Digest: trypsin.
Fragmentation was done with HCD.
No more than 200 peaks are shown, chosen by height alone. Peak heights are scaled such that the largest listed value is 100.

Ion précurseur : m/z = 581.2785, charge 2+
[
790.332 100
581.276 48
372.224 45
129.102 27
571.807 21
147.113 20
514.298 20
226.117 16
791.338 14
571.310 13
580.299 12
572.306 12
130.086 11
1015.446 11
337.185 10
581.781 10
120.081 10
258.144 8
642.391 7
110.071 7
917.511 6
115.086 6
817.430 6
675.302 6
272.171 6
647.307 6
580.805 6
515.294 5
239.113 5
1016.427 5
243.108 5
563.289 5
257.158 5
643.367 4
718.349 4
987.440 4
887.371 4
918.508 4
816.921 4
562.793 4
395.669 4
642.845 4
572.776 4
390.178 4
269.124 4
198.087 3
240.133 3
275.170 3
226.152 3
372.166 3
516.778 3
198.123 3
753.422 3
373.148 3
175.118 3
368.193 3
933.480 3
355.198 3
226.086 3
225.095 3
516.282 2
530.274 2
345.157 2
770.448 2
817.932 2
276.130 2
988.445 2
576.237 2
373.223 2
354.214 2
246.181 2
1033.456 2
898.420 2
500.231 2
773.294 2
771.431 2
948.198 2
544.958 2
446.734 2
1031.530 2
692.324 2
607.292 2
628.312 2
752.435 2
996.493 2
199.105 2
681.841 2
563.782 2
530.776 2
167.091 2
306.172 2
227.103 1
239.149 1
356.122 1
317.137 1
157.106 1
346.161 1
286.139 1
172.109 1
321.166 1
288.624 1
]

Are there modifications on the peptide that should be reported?
The answer is yes: carbamidomethylation on C1.

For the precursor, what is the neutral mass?
Evaluating 2 × (m/z − 1.00728) gives 1160.542 Da.

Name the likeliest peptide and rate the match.
C(cam)RMQVDPQK
Confidence: very high, 99%
Other possibilities: none in contention

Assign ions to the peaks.
129.102: y1-H2O, 130.086: y1-NH3, 147.113: y1, 198.123: int(PQ-CO), 226.117: int(PQ), 257.158: y2-H2O, 258.144: y2-NH3, 275.170: y2, 288.624: b4++, 317.137: b2, 354.214: y3-H2O, 355.198: y3-NH3, 372.224: y3, 373.223: y3 isotope, 395.669: b6++, 576.237: b4, 581.276: p++, 581.781: p++ isotope, 647.307: a5, 675.302: b5, 773.294: b6-NH3, 790.332: b6, 791.338: b6 isotope, 887.371: b7, 1015.446: b8

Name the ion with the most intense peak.
m/z 790.332 is identified as b6, representing the first 6 residues (CRMQVD), charge 1+.